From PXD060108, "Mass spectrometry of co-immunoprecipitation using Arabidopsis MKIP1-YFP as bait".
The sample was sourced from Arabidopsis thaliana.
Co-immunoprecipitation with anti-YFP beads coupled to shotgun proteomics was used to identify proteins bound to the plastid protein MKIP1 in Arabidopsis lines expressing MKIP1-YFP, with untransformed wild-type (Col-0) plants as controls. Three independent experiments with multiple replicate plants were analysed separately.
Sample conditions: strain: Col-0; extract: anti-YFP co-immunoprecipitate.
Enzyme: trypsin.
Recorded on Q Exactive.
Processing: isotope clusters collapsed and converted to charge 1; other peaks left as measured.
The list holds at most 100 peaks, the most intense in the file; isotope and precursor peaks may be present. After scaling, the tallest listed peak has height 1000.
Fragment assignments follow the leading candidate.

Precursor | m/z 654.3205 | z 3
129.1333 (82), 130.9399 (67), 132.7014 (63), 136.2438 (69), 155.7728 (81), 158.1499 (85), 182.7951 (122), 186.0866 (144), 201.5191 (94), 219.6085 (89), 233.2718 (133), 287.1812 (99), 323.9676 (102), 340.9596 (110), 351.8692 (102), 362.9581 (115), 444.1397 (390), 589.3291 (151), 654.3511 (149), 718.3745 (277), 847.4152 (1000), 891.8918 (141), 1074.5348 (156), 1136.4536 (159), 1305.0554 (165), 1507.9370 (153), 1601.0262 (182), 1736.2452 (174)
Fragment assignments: 589.3291: y5; 718.3745: y6; 847.4152: y7; 1074.5348: y9; 186.0866: b2
Ranked matches: {"ANLTTEEQNLEETQNVK": "90%"}
Modifications: none
Formula: C80H133N23O34
Intensity explained: 37%
Bonds covered: 5 of 16
Measured neutral mass: 1959.940 Da